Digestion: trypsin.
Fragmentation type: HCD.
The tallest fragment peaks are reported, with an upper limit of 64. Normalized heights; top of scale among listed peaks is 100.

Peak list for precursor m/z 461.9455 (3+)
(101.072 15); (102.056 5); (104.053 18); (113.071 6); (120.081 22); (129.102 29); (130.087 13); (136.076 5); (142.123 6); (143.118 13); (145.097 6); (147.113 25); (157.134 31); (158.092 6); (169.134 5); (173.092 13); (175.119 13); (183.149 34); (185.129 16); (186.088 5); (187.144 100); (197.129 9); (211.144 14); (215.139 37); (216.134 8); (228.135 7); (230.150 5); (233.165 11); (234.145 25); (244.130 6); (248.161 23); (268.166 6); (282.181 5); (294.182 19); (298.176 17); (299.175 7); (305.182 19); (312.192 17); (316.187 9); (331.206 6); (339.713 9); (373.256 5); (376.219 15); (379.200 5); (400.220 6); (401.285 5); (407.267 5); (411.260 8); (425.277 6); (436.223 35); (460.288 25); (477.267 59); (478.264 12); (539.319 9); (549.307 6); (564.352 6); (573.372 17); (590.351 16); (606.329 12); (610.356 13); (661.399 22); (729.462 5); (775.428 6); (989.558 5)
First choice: LAPITLNAITAASK
ID confidence: 99%
Modified residues: none
Molecular formula: C62H110N16O19
Calculated monoisotopic mass: 1382.8133 Da
Error: +1.0 ppm
Backbone bonds with an ion: 10 of 13
Neutral mass: 1382.815 Da
Residues whose order the peaks leave open: L1-A2, T5-L6, N7-A8
Assigned peaks: {"y5": 477.267, "a2": 157.134, "y1-H2O": 129.102, "y2": 234.145, "y1": 147.113, "PIT-H2O internal": 294.182, "y3": 305.182, "PIT internal": 312.192, "b2": 185.129, "y6": 590.351, "y4": 376.219, "y1-NH3": 130.087, "PITLNA internal": 610.356, "PITLN internal": 539.319, "y2-H2O": 216.134, "PITL internal": 425.277, "TLNA internal": 400.220, "y8": 775.428, "TAA internal": 244.130, "y10": 989.558, "b3": 282.181}